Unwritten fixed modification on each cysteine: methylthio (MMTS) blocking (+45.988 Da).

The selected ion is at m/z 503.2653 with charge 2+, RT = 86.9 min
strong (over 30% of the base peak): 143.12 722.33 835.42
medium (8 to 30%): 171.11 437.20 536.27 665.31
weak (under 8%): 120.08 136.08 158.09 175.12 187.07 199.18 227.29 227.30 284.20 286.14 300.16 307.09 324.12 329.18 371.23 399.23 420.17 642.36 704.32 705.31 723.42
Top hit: GLIGEVICR, probability 99%
Modified residues: only the fixed ones; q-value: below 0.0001; Source protein: Nucleoside diphosphate kinase 1 (NDK1, P39207); Organism: Arabidopsis thaliana; Observed mass: 1004.516 Da; Residues the ladder does not order: G1-L2
Assigned peaks:
mz,ion
143.12,a2
158.09,y1-NH3
171.11,b2
175.12,y1
187.07,int(GE)
284.20,b3
286.14,int(GEV)
300.16,int(IGE)
307.09,y2-NH3
324.12,y2
399.23,int(IGEV)
420.17,y3-NH3
437.20,y3
536.27,y4
665.31,y5
704.32,y6-H2O
705.31,y6-NH3
722.33,y6
835.42,y7

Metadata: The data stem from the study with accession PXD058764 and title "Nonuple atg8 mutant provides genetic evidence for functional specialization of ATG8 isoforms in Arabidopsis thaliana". Material from Arabidopsis thaliana was analysed. Sample details: strain: Col-0; material: seedlings, 7-day-old; extract: streptavidin pull-down of biotinylated proteins, on-bead trypsin digest. Proteolysis was carried out with trypsin. Acquisition: HCD on Orbitrap Exploris 480.